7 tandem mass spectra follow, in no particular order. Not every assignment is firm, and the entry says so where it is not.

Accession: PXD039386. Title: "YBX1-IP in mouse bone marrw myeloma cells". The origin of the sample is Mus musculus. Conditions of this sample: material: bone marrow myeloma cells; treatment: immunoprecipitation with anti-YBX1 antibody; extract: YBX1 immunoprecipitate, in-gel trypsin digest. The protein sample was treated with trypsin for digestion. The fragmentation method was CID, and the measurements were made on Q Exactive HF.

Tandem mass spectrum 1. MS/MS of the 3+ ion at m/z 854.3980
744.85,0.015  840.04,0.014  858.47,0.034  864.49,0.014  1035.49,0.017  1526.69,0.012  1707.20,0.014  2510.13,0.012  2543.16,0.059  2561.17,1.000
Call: (+57.02)-RPGAAEPSPDGTTGHTYNQYTQR
ID confidence: very low, 15%
Next best: RPGAAEPSPDGTTGH(+57.02)TYNQYTQR - very low, 10%; RPGAAE(+57.02)PSPDGTTGHTYNQYTQR - very low, 5%
Positional isomers that this scan does not fully resolve.
Assignments, taking the likeliest candidate: 2561.17 p | 1035.49 b10 | 744.85 b15^2 | 1526.69 y13

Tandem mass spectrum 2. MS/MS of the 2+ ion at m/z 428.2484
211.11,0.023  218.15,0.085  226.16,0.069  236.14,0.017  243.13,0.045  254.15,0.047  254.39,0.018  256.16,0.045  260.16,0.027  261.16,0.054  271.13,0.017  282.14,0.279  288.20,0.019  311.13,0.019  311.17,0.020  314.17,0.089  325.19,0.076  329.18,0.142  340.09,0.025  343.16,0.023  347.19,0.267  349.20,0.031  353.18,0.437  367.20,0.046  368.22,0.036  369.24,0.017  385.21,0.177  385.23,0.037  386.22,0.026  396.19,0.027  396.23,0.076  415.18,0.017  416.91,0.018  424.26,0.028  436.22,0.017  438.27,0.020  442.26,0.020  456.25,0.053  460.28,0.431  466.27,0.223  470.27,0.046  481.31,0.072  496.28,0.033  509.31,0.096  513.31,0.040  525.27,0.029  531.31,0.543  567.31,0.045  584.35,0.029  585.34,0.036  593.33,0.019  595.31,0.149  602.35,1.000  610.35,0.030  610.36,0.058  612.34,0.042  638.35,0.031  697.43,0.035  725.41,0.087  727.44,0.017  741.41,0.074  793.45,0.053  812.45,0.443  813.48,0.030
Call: AS(-18.01)IAALEAK
ID confidence: fairly high, 85%
Chemical formula: C38H66N10O12
Calculated mass: 854.4862 Da
Precursor error: -4.6 ppm
Share of listed intensity explained: 54%
Assignments: 602.35 y6 | 531.31 y5 | 460.28 y4 | 347.19 y3 | 385.21 int(AALE) | 329.18 y3-18 | 509.31 b6 | 314.17 int(ALE) | 218.15 y2 | 396.23 b5 | 325.19 b4 | 226.16 a3 | 254.15 b3 | 256.16 int(IAA) | 243.13 int(LE) | 513.31 y5-18 | 697.43 y7-18 | 638.35 b7 | 584.35 y6-18 | 442.26 y4-18 | 236.14 b3-18

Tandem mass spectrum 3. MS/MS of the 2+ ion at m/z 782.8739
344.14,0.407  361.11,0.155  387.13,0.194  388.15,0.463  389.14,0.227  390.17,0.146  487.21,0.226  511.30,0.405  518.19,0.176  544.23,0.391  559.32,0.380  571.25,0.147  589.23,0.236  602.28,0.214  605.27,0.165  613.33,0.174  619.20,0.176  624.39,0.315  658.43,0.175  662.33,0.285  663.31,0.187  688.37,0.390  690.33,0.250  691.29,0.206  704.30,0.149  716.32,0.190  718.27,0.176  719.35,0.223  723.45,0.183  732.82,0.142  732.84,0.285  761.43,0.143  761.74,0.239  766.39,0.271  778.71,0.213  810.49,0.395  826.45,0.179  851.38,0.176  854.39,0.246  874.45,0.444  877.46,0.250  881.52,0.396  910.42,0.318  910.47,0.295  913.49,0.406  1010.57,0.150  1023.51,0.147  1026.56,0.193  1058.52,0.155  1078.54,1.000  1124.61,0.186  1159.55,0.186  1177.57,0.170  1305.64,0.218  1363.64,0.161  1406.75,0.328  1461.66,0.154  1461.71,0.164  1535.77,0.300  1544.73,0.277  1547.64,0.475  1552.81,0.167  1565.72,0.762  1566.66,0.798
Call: (+57.02)-SQDVGFWEGEVVR
ID confidence: medium, 70%
Assignments: 1078.54 y9 | 388.15 b3 | 874.45 y7 | 544.23 b5 | 688.37 y6 | 559.32 y5 | 487.21 b4 | 691.29 b6 | 663.31 a6

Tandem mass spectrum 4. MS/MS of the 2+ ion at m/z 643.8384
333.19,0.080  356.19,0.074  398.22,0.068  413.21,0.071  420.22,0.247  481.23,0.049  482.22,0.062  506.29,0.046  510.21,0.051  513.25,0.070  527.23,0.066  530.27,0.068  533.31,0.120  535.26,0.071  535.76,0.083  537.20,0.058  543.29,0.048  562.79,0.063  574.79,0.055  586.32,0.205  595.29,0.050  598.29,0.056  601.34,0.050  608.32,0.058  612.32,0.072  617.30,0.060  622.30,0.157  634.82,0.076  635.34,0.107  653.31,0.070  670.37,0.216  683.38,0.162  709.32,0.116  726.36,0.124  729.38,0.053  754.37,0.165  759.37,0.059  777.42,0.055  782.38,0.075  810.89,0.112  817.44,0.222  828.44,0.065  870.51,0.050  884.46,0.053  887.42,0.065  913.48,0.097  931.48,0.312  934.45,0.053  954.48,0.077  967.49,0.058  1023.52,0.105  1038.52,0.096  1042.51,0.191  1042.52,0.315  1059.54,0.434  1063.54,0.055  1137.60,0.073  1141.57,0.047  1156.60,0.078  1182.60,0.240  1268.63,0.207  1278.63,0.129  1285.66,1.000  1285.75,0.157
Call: NIQNFHISWK
ID confidence: high, 99%
Chemical formula: C60H87N17O15
Calculated mass: 1285.6568 Da
Precursor error: +4.3 ppm
Share of listed intensity explained: 33%
Assignments: 1059.54 y8 | 931.48 y7 | 420.22 y3 | 817.44 y6 | 670.37 y5 | 1042.51 y8-17 | 754.37 b6 | 533.31 y4 | 913.48 y7-18 | 333.19 y2 | 954.48 b8 | 634.82 p-18^2 | 356.19 b3 | 398.22 int(FHI) | 530.27 y8^2 | 527.23 int(QNFH) | 617.30 b5

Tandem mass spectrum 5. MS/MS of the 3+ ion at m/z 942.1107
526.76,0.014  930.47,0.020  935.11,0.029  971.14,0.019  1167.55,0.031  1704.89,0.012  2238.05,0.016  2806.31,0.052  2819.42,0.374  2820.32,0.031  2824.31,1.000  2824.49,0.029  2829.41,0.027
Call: APGPTYNPGSAESESLVN(+0.98)GNHTAQPATR
ID confidence: low, 55%
Assignments: 2824.31 p | 1167.55 y11 | 2238.05 y22 | 526.76 y10^2

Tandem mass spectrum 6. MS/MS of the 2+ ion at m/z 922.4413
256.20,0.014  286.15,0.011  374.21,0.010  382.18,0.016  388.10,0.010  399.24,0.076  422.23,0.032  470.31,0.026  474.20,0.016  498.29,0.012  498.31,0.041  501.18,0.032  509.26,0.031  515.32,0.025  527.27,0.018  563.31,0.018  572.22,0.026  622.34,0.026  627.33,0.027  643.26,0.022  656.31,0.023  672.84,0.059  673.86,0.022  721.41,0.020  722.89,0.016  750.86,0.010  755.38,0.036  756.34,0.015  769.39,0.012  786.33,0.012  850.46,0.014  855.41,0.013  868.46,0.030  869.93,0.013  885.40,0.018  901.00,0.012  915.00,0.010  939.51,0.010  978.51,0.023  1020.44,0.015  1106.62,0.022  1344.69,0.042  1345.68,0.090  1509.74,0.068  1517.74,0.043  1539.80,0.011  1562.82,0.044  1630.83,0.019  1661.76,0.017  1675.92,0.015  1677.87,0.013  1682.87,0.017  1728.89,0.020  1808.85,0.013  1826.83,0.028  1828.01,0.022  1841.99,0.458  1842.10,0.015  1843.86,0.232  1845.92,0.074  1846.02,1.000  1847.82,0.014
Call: YYFASDASAVIEHTNR
ID confidence: fairly high, 90%
Chemical formula: C82H118N22O27
Calculated mass: 1842.8537 Da
Precursor error: +7.8 ppm
Share of listed intensity explained: 14%
Assignments: 1843.86 p | 1517.74 y14 | 509.26 y4-18 | 868.46 y7 | 656.31 y5 | 527.27 y4 | 474.20 b3 | 850.46 y7-18 | 769.39 y6 | 939.51 y8 | 750.86 y14-17^2

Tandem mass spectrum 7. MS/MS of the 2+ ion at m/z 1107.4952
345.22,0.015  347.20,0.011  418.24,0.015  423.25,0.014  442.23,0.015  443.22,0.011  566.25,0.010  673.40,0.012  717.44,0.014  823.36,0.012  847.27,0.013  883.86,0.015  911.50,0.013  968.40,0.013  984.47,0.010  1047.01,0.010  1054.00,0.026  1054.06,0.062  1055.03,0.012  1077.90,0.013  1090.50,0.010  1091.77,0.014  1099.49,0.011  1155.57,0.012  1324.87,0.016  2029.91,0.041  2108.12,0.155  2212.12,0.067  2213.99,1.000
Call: SPSAVEEDEDEDGHTVVATAR
ID confidence: fairly high, 90%
Chemical formula: C89H140N26O40
Calculated mass: 2212.9720 Da
Precursor error: +1.7 ppm
Share of listed intensity explained: 68%
Assignments: 2213.99 p | 2029.91 y19 | 418.24 y4 | 442.23 b5 | 717.44 y7 | 911.50 y9 | 1155.57 y11 | 347.20 y3